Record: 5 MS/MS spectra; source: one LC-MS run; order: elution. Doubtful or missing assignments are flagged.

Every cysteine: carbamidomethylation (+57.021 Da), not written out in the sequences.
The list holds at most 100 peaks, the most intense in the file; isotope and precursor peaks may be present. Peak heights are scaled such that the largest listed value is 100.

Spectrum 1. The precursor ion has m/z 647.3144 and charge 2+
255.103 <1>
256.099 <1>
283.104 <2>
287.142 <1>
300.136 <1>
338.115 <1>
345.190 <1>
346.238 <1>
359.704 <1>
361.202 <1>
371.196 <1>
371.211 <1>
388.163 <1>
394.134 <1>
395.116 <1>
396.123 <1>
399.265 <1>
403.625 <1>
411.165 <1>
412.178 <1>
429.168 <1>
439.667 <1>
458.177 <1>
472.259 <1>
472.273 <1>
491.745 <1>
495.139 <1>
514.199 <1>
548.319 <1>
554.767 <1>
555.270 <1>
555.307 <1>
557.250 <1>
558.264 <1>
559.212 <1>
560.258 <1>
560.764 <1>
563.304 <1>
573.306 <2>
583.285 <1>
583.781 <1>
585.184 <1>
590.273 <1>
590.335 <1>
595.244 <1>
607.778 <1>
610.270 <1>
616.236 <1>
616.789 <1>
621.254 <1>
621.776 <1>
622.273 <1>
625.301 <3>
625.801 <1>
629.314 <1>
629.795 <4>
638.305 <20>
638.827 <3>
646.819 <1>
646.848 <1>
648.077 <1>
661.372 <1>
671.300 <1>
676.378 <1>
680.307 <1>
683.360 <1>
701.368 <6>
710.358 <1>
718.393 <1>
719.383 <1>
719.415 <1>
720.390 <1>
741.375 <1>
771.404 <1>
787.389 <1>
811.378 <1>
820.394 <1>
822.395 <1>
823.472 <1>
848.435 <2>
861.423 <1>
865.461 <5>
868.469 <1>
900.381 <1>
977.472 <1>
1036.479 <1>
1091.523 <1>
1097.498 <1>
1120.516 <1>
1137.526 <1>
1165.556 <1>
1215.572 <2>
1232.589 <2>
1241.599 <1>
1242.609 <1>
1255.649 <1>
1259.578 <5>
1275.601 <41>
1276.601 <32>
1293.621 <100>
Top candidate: QGNEFGATTGRR
Estimated confidence: about even
Competing matches: none
Neutral mass: 1292.614 Da
Peak annotations:
1293.621: precursor
638.305: precursor-H2O++
701.368: y7-NH3
865.461: y8
573.306: y5-NH3
848.435: y8-NH3
283.104: b3-NH3
371.211: y3-NH3
560.258: b11++
559.212: b5-NH3
411.165: b4-H2O
583.781: y11++ isotope
590.335: y5
583.285: y11++
472.259: y4-NH3
977.472: y9-NH3
429.168: b4
560.764: b11++ isotope
616.236: b6-NH3
718.393: y7
661.372: y6
300.136: b3
1091.523: y10-NH3
359.704: y7++
1165.556: y11

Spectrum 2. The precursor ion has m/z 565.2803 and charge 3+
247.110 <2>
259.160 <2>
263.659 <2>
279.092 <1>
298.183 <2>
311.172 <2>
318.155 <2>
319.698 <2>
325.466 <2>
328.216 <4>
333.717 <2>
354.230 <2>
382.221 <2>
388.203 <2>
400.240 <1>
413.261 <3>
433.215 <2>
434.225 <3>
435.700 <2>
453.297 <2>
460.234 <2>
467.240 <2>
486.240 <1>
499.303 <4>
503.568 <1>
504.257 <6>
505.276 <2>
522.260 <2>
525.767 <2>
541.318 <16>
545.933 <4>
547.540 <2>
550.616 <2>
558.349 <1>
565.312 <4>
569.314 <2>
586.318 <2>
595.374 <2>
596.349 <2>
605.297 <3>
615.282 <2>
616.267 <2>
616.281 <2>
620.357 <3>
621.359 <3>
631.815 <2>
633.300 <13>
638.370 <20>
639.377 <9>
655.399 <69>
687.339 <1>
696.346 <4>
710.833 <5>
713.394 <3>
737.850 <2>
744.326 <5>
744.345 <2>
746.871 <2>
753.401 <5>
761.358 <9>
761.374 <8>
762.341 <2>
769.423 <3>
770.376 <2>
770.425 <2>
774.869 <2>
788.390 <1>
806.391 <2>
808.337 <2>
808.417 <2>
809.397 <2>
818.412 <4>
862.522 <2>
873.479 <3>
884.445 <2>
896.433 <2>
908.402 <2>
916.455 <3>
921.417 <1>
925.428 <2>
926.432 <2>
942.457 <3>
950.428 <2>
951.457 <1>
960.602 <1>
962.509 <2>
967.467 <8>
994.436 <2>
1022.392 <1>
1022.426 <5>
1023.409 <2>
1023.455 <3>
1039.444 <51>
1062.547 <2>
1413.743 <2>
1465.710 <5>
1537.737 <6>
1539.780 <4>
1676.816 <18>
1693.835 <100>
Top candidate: RFEAEQYDPQRVR
Estimated confidence: almost certain
Competing matches: none
Mods: none
Chemical formula: C73H112N24O23
Share of listed intensity explained: 63%
Source protein: NADPH-dependent ferric-chelate reductase (yqjH, Q46871)
Neutral mass: 1692.819 Da
Order taken from the database: F2-E3, Y7-D8, Q10-R11, V12-R13
Peak annotations:
1693.835: precursor
655.399: y5
1039.444: b8
638.370: y5-NH3
541.318: y4-NH3
633.300: b5
639.377: y5-NH3 isotope
761.358: b6
1537.737: y12
504.257: b4
710.833: b11++
1022.426: b8-NH3
753.401: y6-NH3
744.326: b6-NH3
413.261: y3-NH3
916.455: y7-NH3
382.221: internal PQR
615.282: b5-H2O
433.215: b3
616.267: b5-NH3
616.281: b5-H2O isotope
486.240: b4-H2O
558.349: y4

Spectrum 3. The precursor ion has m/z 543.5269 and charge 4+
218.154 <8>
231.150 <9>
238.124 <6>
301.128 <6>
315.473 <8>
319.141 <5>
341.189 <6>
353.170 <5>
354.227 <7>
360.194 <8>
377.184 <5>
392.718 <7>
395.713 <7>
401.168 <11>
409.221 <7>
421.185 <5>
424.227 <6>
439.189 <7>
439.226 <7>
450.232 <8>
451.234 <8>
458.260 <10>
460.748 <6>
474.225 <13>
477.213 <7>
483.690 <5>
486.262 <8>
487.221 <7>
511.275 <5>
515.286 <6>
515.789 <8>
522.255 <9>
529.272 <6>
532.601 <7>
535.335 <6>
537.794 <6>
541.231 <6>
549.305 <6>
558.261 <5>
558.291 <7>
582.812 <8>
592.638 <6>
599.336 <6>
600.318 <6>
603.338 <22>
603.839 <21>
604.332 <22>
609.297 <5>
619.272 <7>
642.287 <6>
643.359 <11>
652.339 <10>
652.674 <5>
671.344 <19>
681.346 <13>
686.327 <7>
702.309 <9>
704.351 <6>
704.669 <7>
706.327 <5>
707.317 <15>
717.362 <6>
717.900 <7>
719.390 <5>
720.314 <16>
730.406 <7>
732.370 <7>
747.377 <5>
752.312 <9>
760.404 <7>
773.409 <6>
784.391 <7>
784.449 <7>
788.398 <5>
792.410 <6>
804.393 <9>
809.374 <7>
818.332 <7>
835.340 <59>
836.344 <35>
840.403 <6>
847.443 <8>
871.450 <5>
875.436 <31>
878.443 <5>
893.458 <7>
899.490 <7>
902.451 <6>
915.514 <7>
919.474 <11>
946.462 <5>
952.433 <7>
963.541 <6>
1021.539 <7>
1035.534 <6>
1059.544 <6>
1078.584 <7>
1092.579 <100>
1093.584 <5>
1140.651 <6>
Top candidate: ESYTKEDLLASGRGELFGAK
Estimated confidence: highly likely
Competing matches: none
Mods: none
Chemical formula: C95H151N25O33
Share of listed intensity explained: 40%
Source protein: 3-hydroxydecanoyl-[acyl-carrier-protein] dehydratase (fabA, P0A6Q4)
Neutral mass: 2170.078 Da
Order taken from the database: Y3-K5, E6-L8, S11-L16, F17-G18, A19-K20
Peak annotations:
1092.579: y11
835.340: b7-H2O
836.344: b7-H2O isotope
875.436: b16++
603.338: y12++
603.839: y12++ isotope
720.314: b6-H2O
681.346: y19+++
652.339: y18+++
522.255: internal YTKE
218.154: y2
1021.539: y10
704.351: y7-NH3
341.189: y10+++
717.362: b13-NH3++
773.409: y15-NH3++
537.794: y11-H2O++
1093.584: y11 isotope
511.275: y10++
609.297: b5
652.674: y18+++ isotope

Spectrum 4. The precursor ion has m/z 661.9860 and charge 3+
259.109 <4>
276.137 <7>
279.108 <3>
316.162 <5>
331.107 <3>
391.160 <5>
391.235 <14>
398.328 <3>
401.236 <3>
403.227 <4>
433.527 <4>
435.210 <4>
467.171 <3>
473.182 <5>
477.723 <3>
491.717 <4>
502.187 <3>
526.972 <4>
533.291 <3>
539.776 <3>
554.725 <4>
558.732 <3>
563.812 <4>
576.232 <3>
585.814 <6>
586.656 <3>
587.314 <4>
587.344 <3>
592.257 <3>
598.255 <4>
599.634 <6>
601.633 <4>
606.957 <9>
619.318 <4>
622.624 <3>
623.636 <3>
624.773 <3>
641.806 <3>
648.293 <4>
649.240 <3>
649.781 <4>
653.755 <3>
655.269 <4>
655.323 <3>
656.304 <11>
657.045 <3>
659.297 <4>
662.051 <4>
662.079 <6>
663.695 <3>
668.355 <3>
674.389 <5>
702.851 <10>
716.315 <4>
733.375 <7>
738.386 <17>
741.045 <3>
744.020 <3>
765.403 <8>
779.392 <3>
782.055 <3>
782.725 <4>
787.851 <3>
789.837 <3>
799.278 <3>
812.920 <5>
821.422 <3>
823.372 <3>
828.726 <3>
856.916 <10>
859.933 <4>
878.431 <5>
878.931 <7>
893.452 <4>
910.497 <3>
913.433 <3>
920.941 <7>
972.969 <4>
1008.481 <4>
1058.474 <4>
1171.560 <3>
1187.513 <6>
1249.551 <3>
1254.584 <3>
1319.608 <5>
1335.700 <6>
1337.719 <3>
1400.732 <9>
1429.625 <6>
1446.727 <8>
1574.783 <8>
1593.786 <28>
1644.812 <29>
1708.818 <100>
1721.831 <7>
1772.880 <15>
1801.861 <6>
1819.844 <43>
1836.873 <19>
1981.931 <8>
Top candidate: FQDEEVQRDVSIM[Oxidation]PFK
Estimated confidence: highly likely
Competing matches: none
Mods: oxidation on M13
Chemical formula: C87H134N22O29S
Share of listed intensity explained: 48%
Source protein: Chaperone protein DnaK (dnaK, P0A6Z0)
Neutral mass: 1982.936 Da
Order taken from the database: V6-V10, S11-M13, P14-K16
Peak annotations:
1708.818: y14
1819.844: b15-H2O
1644.812: y14-CH4SO
1593.786: y13
1836.873: y15
738.386: y6
1772.880: y15-CH4SO
391.235: y3
656.304: precursor-NH3+++
1446.727: y12-H2O
276.137: b2
1335.700: y11
674.389: y6-CH4SO
391.160: b3
259.109: b2-NH3
668.355: y11++
649.240: b5
502.187: b4-H2O

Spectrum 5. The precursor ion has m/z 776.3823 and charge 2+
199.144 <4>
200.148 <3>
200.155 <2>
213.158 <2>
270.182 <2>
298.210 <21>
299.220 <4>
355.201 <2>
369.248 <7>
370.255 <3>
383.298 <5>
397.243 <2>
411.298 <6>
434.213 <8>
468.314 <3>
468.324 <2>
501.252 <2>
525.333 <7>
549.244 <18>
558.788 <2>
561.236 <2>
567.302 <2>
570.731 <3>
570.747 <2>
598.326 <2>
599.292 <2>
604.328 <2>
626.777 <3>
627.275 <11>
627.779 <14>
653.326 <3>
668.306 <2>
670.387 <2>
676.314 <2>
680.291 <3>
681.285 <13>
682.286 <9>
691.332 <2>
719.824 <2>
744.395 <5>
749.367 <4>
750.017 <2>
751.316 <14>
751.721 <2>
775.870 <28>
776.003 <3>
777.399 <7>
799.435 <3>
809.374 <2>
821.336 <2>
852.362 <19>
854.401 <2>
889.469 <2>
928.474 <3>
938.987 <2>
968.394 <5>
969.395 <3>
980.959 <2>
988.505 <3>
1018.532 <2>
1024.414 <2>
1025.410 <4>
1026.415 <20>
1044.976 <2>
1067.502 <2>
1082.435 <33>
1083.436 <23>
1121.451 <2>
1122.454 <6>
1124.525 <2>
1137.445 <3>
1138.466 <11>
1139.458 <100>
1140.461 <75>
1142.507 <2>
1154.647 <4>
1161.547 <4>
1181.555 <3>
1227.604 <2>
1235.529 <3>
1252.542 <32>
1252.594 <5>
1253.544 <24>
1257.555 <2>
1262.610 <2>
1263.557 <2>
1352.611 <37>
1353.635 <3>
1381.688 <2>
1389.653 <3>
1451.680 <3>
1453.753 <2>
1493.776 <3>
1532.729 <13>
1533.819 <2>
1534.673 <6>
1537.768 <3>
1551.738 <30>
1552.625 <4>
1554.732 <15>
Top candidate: VVVERSEGCNKM[Oxidation]K
Estimated confidence: highly likely
Competing matches: none
Mods: oxidation on M12
Chemical formula: C62H110N20O22S2
Share of listed intensity explained: 6%
Source protein: E3 ubiquitin-protein ligase ITT1 (ITT1, Q04638)
Neutral mass: 1550.750 Da
Order taken from the database: E4-S6, G8-K13
Peak annotations:
298.210: b3
627.779: y10++
199.144: b2
799.435: b7
1353.635: y11
670.387: b6
668.306: y11-H2O++
Further peaks fit a co-eluting peptide: VVVLGGGDTAMDCVR [z=2] - b4 411.298, b5 468.314, y4 549.244, y9 1024.414, y11 1138.466

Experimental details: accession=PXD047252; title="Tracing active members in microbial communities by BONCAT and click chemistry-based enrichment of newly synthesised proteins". The study covers Saccharomyces cerevisiae and Escherichia coli str. K-12 substr. W3110. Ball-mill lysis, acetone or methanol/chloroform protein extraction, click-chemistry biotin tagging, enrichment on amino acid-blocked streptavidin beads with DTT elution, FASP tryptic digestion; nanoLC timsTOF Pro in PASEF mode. Sample conditions: extract: newly synthesised protein eluate (amino acid-blocked streptavidin beads). The sample was digested using trypsin. The instrument was Bruker Daltonics timsTOF series.